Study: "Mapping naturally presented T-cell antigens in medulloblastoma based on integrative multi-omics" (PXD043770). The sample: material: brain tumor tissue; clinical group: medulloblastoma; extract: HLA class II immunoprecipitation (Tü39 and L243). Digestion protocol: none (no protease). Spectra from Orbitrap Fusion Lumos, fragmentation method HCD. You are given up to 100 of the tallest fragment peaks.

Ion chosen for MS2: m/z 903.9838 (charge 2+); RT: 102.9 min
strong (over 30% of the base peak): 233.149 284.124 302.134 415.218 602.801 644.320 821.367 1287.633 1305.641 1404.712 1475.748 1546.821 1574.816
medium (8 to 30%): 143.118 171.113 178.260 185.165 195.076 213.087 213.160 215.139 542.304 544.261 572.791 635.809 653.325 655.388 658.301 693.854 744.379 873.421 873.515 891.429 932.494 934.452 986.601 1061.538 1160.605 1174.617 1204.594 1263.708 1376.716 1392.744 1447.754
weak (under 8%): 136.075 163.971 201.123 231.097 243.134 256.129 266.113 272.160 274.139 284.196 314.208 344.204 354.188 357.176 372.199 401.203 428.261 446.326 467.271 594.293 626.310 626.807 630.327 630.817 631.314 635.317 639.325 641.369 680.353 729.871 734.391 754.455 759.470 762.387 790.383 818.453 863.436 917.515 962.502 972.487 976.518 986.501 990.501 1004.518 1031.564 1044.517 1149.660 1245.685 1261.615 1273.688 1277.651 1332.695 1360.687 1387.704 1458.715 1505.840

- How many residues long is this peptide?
  Residue count: 16.

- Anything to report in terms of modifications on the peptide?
  Yes, record acetylation on the N-terminus.

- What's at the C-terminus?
  The residue is threonine (T).

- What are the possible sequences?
  [Acetyl]-TSALENYINRTVAVIT
Estimated confidence: very high

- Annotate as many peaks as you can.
  136.075 [immonium Y], 143.118 [int(VA-CO)], 171.113 [int(VA)], 185.165 [int(VI-CO)], 201.123 [int(TV)], 213.087 [b2-H2O], 213.160 [int(VI)], 215.139 [y2-H2O], 231.097 [b2], 233.149 [y2], 243.134 [int(LE)], 272.160 [int(SAL)], 274.139 [a3], 284.124 [b3-H2O], 284.196 [int(AVI)], 302.134 [b3], 314.208 [y3-H2O], 354.188 [int(NRT-H2O)], 357.176 [int(LEN)], 372.199 [int(NRT)], 401.203 [int(SALE)], 415.218 [b4], 428.261 [int(RTVA)], 544.261 [b5], 594.293 [b10-NH3 2+], 602.801 [b10 2+], 644.320 [b11-H2O 2+], 653.325 [b11 2+], 658.301 [b6], 693.854 [b12-H2O 2+], 729.871 [b13-NH3 2+], 759.470 [y7], 821.367 [b7], 873.515 [y8], 934.452 [b8], 986.601 [y9], 1149.660 [y10], 1204.594 [b10], 1245.685 [y11-H2O], 1263.708 [y11], 1277.651 [a11], 1287.633 [b11-H2O], 1305.641 [b11], 1376.716 [a12], 1392.744 [y12], 1404.712 [b12], 1447.754 [a13], 1458.715 [b13-NH3], 1475.748 [b13], 1505.840 [y13], 1546.821 [a14], 1574.816 [b14]

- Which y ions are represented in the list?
  y2, y7, y8, y9, y10, y11, y12 and y13.

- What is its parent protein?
  U6 snRNA-associated Sm-like protein LSm8 (LSM8, O95777), residues 2 to 17.

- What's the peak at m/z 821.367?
  What appears at m/z 821.367 is b7, namely the first 7 residues (TSALENY), charge 1+.